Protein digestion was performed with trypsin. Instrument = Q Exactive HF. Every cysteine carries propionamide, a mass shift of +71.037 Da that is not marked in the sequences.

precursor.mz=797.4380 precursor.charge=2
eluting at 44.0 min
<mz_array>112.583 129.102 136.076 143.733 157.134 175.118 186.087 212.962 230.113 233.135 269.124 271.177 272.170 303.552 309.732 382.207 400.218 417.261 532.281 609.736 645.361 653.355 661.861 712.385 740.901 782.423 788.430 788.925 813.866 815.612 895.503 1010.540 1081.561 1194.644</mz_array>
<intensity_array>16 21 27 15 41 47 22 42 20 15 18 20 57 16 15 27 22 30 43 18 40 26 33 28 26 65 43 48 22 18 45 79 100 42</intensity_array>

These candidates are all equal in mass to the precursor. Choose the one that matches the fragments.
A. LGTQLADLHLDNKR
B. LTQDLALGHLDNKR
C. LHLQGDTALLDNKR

Answer: A, LGTQLADLHLDNKR.

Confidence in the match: 99%
Fragment assignments: {"y1 +R": 175.118, "y3 +NK": 417.261, "y4 +D": 532.281, "y5 +L": 645.361, "y6 +H": 782.423, "y7 +L": 895.503, "y8 +D": 1010.540, "y9 +A": 1081.561, "y10 +L": 1194.644, "y11^2+ +Q": 661.861, "y12^2+ +T": 712.385, "y13^2+ +G": 740.901, "b4": 400.218, "y11-NH3^2+": 653.355, "b4-H2O": 382.207, "prec-H2O^2+": 788.430, "prec-NH3^2+": 788.925, "int(TQ)": 230.113}